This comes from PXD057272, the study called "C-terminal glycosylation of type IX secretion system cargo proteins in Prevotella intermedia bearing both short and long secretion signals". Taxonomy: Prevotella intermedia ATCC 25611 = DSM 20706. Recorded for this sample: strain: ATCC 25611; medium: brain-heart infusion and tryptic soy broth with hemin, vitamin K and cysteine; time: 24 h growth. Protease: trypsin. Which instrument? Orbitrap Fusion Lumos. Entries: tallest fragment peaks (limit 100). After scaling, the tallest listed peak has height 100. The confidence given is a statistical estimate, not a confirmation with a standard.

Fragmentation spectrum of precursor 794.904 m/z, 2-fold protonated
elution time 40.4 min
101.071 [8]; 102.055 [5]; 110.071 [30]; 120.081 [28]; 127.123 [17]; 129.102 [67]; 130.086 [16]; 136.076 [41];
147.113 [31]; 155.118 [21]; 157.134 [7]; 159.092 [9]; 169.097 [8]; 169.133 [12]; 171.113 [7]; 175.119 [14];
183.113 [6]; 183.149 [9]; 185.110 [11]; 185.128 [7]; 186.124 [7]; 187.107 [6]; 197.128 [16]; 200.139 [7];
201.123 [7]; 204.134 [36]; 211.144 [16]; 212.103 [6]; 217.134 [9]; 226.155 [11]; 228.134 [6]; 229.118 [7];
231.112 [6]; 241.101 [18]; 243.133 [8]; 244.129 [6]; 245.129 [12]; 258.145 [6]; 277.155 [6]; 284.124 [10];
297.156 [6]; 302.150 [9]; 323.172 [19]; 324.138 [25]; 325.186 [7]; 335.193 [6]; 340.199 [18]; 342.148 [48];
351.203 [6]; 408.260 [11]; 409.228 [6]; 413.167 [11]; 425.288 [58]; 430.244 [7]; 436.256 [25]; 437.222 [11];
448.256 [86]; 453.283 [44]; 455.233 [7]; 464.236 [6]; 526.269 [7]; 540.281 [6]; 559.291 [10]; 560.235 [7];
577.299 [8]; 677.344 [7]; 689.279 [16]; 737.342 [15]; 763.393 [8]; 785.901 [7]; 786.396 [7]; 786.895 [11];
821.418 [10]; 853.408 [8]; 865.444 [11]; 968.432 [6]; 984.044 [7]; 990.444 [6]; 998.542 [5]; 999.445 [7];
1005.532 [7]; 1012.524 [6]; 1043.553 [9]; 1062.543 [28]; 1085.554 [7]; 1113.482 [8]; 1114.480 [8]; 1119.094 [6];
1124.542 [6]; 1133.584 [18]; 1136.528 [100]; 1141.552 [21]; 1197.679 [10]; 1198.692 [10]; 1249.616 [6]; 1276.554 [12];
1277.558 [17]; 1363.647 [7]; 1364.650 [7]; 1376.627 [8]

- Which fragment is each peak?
  y1 147.113; y2 204.134; y3 351.203; y4 448.256; y5 577.299; y7 853.408; y8 968.432; y10 1136.528; y11 1249.616; y12 1363.647; b1 155.118; b2 226.155; b3 340.199; b4 453.283; b8 865.444; b10 1141.552; y1-H2O 129.102; y1-NH3 130.086; y2-H2O 186.124; y2-NH3 187.107; y4-H2O 430.244; y5-H2O 559.291; b3-NH3 323.172; b4-NH3 436.256; a1 127.123; a4 425.288; parent-H2O(2+) 785.901; parent-NH3(2+) 786.396; int PAD 284.124; int PFG 302.150; int NIP 325.186; int PADE 413.167; int PADEF 560.235; int PADEFE 689.279; immonium E 102.055; immonium F 120.081; parent-NH3(2+) M+1 786.895; y12 M+1 1364.650

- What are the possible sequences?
  (+26.02)-KANIPADEFEPFGK
Match probability: 85%
Lower-ranked matches: something else (15%)